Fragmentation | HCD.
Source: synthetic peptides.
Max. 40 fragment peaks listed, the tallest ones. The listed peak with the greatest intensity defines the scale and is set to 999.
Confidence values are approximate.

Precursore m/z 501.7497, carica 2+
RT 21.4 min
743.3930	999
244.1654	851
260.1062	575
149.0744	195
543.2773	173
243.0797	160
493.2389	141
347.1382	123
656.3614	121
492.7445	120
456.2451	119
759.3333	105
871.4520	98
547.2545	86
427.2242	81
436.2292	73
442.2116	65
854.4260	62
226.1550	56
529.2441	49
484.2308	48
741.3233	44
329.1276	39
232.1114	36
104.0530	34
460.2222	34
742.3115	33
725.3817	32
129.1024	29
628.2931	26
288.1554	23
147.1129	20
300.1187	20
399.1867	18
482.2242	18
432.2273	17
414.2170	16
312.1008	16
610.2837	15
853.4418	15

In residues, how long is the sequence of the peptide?
Residue count: 9.

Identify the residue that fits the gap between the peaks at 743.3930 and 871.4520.
They sit 128.0590 apart, and that matches glutamine (Q) (residue mass 128.0586).

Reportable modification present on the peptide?
No, there is none to report.

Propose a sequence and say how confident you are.
MQSLSPDPK
Conf.: very high, 99%

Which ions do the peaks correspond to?
104.0530  imm(M)
129.1024  y1-H2O+
147.1129  y1+
226.1550  y2-H2O+
232.1114  a2+
243.0797  b2-NH3+
244.1654  y2+
260.1062  b2+
288.1554  int(SLS)
300.1187  int(SPD)
329.1276  b3-H2O+
347.1382  b3+
427.2242  y8-H2O++
432.2273  a4+
436.2292  y8++
442.2116  b4-H2O+
456.2451  y4+
460.2222  b4+
492.7445  p-H2O++
493.2389  p-NH3++
529.2441  b5-H2O+
543.2773  y5+
547.2545  b5+
656.3614  y6+
725.3817  y7-H2O+
741.3233  b7-H2O+
742.3115  b7-NH3+
743.3930  y7+
759.3333  b7+
853.4418  y8-H2O+
854.4260  y8-NH3+
871.4520  y8+

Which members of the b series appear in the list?
b2, b3, b4, b5 and b7.

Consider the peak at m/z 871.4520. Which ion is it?
The annotation at m/z 871.4520 is y8+, which stands for the last 8 residues (QSLSPDPK), charge 1+.